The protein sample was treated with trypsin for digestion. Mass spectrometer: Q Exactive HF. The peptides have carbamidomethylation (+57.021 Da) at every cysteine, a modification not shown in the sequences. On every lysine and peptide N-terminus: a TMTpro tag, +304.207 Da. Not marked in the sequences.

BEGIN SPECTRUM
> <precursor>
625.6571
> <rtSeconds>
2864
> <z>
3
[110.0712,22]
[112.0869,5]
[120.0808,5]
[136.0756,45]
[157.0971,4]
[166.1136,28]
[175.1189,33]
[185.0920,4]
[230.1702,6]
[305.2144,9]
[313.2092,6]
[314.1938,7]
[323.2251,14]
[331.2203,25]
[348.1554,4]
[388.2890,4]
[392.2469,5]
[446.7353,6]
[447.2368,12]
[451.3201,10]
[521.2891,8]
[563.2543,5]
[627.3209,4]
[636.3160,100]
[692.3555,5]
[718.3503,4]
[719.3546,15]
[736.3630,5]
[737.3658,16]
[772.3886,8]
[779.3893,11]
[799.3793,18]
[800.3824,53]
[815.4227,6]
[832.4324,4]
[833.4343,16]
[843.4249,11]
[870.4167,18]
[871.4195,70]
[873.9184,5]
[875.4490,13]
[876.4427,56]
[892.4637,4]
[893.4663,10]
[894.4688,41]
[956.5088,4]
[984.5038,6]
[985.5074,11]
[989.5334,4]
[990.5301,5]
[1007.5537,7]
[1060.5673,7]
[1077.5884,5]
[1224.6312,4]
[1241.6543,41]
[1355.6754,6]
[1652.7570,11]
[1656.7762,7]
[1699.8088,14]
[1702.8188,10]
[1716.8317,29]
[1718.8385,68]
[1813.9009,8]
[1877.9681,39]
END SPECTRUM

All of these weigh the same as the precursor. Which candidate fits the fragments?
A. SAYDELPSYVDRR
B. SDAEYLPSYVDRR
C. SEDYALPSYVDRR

C, i.e. SEDYALPSYVDRR. Number of matched b and y ions: 7 for A, 7 for B and 10 for C.

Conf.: 99%
Peak identities:
- y1, 175.1189
- y2, 331.2203
- y2^2, 166.1136
- y7, 892.4637
- y7^2, 446.7353
- b1, 392.2469
- b2, 521.2891
- b3, 636.3160
- b4, 799.3793
- b5, 870.4167
- y2-H2O, 313.2092
- y2-NH3, 314.1938
- internal-PSY, 348.1554
- internal-PSYVDR, 718.3503
- imm(R-NH3), 112.0869
- imm(Y), 136.0756
- cleaved tag, 305.2144